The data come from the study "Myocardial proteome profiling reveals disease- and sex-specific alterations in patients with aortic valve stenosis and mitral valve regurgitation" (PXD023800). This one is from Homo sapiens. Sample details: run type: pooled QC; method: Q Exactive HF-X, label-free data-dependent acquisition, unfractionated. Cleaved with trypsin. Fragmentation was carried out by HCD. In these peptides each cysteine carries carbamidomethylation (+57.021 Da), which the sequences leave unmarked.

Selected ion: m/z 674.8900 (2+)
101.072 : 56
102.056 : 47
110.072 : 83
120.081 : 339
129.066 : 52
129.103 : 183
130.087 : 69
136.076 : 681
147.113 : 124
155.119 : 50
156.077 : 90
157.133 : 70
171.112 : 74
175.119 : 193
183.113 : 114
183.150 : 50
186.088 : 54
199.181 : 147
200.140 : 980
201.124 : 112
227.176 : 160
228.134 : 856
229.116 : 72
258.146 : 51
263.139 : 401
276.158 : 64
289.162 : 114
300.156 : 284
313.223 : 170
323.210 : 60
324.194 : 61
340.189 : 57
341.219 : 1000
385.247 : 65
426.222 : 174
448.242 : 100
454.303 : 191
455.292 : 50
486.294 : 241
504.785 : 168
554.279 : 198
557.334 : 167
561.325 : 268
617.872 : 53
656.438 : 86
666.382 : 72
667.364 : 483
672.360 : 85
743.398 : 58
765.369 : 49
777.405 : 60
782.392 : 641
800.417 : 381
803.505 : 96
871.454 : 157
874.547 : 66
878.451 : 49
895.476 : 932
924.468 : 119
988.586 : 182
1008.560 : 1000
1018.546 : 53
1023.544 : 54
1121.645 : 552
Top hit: NLLLLDLQHNR - high
Calculated mass: 1347.7623 Da
Error: +2.3 ppm
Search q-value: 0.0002
Source protein: Prolargin (PRELP, P51888)
Residues: 196-206
Measured neutral mass: 1347.765 Da
Order not shown by the fragments: none
Peak annotations:
341.219: b3
1008.560: y8
200.140: a2
895.476: y7
228.134: b2
782.392: y6
1121.645: y9
667.364: y5
561.325: y9^2
554.279: y4
175.119: y1
454.303: b4
426.222: y3
313.223: a3
504.785: y8^2
227.176: LL internal
199.181: LL-CO internal
289.162: y2
448.242: y7^2
110.072: imm H
666.382: p-NH3^2
324.194: b3-NH3
323.210: b3-H2O
101.072: imm Q
617.872: y10^2
878.451: y7-NH3
765.369: y6-NH3